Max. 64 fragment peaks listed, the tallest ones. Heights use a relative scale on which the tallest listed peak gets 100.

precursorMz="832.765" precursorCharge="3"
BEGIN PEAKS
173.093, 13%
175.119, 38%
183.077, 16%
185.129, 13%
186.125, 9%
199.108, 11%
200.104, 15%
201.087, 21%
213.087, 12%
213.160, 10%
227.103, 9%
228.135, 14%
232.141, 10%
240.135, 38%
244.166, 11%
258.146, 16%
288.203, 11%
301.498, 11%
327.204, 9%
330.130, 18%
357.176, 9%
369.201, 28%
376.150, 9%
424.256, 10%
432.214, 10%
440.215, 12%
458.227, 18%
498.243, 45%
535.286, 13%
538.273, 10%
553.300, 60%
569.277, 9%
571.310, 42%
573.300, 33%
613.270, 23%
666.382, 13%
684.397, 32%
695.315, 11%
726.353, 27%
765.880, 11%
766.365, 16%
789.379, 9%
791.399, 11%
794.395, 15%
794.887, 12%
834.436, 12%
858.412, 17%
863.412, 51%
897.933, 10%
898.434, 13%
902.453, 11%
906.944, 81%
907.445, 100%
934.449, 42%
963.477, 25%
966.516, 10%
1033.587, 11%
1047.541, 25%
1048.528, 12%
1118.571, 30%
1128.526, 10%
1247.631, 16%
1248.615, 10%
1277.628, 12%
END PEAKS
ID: EAEKILPGAGPWEALAHLDEHGR [99%]
Modified residues: none
Molecular formula: C111H170N32O34
Theoretical neutral mass: 2495.2557 Da
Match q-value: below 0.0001
Precursor neutral mass: 2495.273 Da
Labelled peaks:
173.093 → a2
175.119 → y1
183.077 → b2-H2O
185.129 → internal AL
201.087 → b2
232.141 → y2
240.135 → internal EK-H2O
258.146 → internal EK
330.130 → b3
369.201 → y3
432.214 → y7^2+
440.215 → b4-H2O
458.227 → b4
498.243 → y4
553.300 → b5-H2O
571.310 → b5
613.270 → y5
666.382 → b6-H2O
684.397 → b6
726.353 → y6
765.880 → y13^2+
794.395 → y14^2+
858.412 → y16^2+
863.412 → y7
897.933 → y17-H2O^2+
898.434 → y17-NH3^2+
906.944 → y17^2+
907.445 → y17^2+ isotope
934.449 → y8
963.477 → y18^2+
966.516 → b10
1047.541 → y9
1118.571 → y10

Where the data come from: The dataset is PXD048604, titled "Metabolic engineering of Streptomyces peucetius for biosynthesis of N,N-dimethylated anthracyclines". The sample was prepared from Streptomyces peucetius subsp. caesius. Proteins were proteolysed with trypsin. Note that the data were acquired on Q Exactive HF with HCD fragmentation.